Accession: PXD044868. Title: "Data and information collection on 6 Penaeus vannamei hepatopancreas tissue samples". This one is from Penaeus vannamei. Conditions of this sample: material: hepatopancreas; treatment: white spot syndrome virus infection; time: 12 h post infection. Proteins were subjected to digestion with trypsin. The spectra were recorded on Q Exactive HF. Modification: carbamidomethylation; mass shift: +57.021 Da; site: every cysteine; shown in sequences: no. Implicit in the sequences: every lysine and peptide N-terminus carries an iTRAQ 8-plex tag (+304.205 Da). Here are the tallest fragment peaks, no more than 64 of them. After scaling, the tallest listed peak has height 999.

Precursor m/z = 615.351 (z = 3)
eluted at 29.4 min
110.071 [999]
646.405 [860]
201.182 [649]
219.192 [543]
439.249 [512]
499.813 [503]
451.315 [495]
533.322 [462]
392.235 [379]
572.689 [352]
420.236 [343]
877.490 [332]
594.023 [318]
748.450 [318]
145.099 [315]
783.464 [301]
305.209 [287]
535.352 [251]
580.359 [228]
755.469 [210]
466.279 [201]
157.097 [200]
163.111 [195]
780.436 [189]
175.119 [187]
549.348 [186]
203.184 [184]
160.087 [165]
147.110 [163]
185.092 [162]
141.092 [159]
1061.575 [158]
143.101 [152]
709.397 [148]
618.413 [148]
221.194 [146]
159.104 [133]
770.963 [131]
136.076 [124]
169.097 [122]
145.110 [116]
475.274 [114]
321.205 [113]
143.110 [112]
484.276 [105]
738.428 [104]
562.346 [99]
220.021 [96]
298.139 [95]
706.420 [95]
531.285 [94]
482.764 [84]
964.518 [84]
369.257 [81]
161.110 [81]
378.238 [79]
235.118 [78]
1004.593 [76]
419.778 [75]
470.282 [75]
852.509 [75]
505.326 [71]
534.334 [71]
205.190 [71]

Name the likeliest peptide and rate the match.
DLLHPSPAEEK
Confidence in the match: confident

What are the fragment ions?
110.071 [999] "immonium H"
646.405 [860] "b3"
201.182 [649] "unassigned"
219.192 [543] "unassigned"
439.249 [512] "y5^2+"
499.813 [503] "unassigned"
451.315 [495] "y1"
533.322 [462] "b2"
392.235 [379] "b4^2+"
572.689 [352] "unassigned"
420.236 [343] "b1"
877.490 [332] "y5"
594.023 [318] "unassigned"
748.450 [318] "unassigned"
145.099 [315] "unassigned"
783.464 [301] "b4"
305.209 [287] "whole tag"
535.352 [251] "unassigned"
580.359 [228] "y2"
755.469 [210] "a4"
466.279 [201] "unassigned"
157.097 [200] "internal PS-CO"
163.111 [195] "unassigned"
780.436 [189] "y4"
175.119 [187] "unassigned"
549.348 [186] "unassigned"
203.184 [184] "unassigned"
160.087 [165] "unassigned"
147.110 [163] "unassigned"
185.092 [162] "internal PS"
141.092 [159] "unassigned"
1061.575 [158] "y7"
143.101 [152] "unassigned"
709.397 [148] "y3"
618.413 [148] "a3"
221.194 [146] "unassigned"
159.104 [133] "unassigned"
770.963 [131] "unassigned"
136.076 [124] "unassigned"
169.097 [122] "internal PA"
145.110 [116] "unassigned"
475.274 [114] "b6-H2O^2+"
321.205 [113] "unassigned"
143.110 [112] "unassigned"
484.276 [105] "b6^2+"
738.428 [104] "unassigned"
562.346 [99] "y2-H2O"
220.021 [96] "unassigned"
298.139 [95] "internal PAE"
706.420 [95] "unassigned"
531.285 [94] "y7^2+"
482.764 [84] "y6^2+"
964.518 [84] "y6"
369.257 [81] "unassigned"
161.110 [81] "unassigned"
378.238 [79] "unassigned"
235.118 [78] "internal HP"
1004.593 [76] "unassigned"
419.778 [75] "unassigned"
470.282 [75] "unassigned"
852.509 [75] "unassigned"
505.326 [71] "a2"
534.334 [71] "unassigned"
205.190 [71] "unassigned"

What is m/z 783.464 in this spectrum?
m/z 783.464 is identified as b4, representing the first 4 residues (DLLH), charge 1+.

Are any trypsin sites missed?
No site was missed.

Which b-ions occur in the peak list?
b1, b2, b3, b4 and b6.